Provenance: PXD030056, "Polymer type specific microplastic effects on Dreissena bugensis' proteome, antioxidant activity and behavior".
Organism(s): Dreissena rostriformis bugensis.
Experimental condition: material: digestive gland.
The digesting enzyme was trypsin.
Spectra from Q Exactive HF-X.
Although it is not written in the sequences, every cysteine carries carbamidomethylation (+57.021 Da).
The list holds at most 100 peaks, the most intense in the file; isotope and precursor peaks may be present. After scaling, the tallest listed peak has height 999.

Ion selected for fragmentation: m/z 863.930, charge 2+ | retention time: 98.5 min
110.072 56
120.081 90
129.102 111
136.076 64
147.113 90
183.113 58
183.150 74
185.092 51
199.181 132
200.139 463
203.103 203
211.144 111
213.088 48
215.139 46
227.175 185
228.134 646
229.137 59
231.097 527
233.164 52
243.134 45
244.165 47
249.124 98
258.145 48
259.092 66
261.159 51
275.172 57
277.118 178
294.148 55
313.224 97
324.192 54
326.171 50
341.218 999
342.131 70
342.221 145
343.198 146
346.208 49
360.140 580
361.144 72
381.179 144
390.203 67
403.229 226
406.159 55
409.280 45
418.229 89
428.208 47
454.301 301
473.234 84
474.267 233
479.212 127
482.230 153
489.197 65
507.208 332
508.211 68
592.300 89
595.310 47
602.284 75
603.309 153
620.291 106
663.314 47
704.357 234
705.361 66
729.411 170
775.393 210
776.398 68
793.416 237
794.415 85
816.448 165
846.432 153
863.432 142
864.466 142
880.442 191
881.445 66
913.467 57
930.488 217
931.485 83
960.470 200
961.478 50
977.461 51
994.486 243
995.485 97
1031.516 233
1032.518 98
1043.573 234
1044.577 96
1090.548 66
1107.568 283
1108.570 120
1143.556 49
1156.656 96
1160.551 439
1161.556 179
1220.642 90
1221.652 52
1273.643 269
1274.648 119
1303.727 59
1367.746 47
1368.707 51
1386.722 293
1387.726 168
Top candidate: TEEFIINSPTLTSM[Oxidation]K [99%]
Modified residues: oxidation on M14
Elemental formula: C75H123N17O27S
Calculated monoisotopic mass: 1725.8495 Da
Explained intensity: 47%
Backbone bonds with an ion: 13 of 14
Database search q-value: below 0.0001
Fragment assignments: 360.140 b3, 231.097 b2, 507.208 b4, 1107.568 y10, 994.486 y9, 793.416 y7, 1043.573 y10-CH4SO, 1031.516 b9, 930.488 y9-CH4SO, 775.393 y7-H2O, 203.103 a2, 880.442 y8, 277.118 y2-NH3, 729.411 y7-CH4SO, 816.448 y8-CH4SO, 482.230 y4, 381.179 y3, 479.212 a4, 1108.570 y10 iso1, 129.102 y1-H2O, 620.291 b5, 1032.518 b9 iso1, 995.485 y9 iso1, 1044.577 y10-CH4SO iso1, 1156.656 y11-CH4SO, 147.113 y1, 1220.642 y11, 120.081 F immonium, 418.229 y4-CH4SO, 592.300 a5, 794.415 y7 iso1, 931.485 y9-CH4SO iso1, 602.284 b5-H2O, 361.144 b3 iso1, 342.131 b3-H2O, 776.398 y7-H2O iso1, 508.211 b4 iso1, 390.203 int EFI, 1090.548 y10-NH3, 881.445 y8 iso1, 489.197 b4-H2O, 1303.727 y12-CH4SO, 294.148 y2, 406.159 int EEF, 1221.652 y11 iso1, 977.461 y9-NH3, 213.088 b2-H2O, 595.310 y5
Probably co-isolated: NLILIEANAATEAGAQK (2+), giving 228.134 b2, 275.172 y2, 341.218 b3, 346.208 y3, 403.229 y4, 454.301 b4, 474.267 y5, 603.309 y6, 704.357 y7, 846.432 y9, 960.470 y10, 1160.551 y12, 1273.643 y13, 1386.722 y14